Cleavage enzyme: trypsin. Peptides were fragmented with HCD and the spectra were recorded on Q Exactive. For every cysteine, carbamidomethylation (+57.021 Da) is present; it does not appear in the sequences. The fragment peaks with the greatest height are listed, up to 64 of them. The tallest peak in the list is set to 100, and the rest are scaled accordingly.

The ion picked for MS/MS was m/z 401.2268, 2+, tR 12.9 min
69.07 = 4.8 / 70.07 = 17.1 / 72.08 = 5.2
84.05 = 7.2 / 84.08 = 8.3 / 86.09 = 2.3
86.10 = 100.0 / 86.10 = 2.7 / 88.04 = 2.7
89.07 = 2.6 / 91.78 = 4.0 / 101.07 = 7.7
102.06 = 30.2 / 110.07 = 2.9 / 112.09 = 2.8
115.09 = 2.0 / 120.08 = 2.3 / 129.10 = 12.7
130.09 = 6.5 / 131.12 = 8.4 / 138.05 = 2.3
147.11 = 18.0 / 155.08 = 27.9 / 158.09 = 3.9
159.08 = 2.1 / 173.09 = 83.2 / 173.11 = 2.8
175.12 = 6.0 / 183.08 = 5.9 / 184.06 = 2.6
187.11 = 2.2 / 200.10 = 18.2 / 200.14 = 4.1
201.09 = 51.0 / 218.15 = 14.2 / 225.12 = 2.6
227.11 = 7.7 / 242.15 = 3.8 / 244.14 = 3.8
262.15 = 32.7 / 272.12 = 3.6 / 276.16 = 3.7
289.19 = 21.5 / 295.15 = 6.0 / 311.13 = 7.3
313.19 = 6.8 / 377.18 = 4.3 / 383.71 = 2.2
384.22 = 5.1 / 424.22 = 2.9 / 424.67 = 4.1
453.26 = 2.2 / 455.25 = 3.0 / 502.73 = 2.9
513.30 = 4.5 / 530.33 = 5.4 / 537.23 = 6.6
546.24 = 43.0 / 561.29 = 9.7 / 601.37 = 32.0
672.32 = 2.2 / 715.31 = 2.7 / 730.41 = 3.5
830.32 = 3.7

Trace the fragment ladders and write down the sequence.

For precursor m/z 401.2268 and charge 2+: neutral mass 800.439 Da.

y ladder, starting at 19.018 for water plus a proton, read from the C-terminus:
y1 147.11: +128.09 = K
y2 218.15: +71.04 = A
y3 289.19: +71.04 = A
y5 530.33: +241.14 = a gap (could be L/I + Q, in either order)
y6 601.37: +71.04 = A
y7 730.41: +129.04 = E
Difference between MH+ and the last y ion: 71.04 = A

b ions read from the N-terminal end; the starting point is a proton (1.007):
b2 201.09: +200.08 = a gap (could be A + E, in either order)
b3 272.12: +71.03 = A

The steps fix AEA[241.14]AAK, where a mass stands for residues that they leave open.

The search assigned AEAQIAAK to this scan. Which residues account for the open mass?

QI weighs 241.143, for the gap of 241.14.
Total: 800.439 Da calculated, 800.439 Da from the precursor.

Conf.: 0.99
Fragment ions: {"147.11": "y1", "218.15": "y2", "289.19": "y3", "530.33": "y5", "601.37": "y6", "730.41": "y7", "201.09": "b2", "272.12": "b3", "129.10": "y1-H2O", "130.09": "y1-NH3", "200.14": "y2-H2O", "513.30": "y5-NH3", "183.08": "b2-H2O", "173.09": "a2", "200.10": "int(AQ)", "242.15": "int(QI)", "313.19": "int(AQI)", "384.22": "int(AQIA)", "84.05": "E-H2O immonium", "84.08": "K-NH3 immonium", "86.10": "L/I immonium", "101.07": "Q immonium", "102.06": "E immonium"}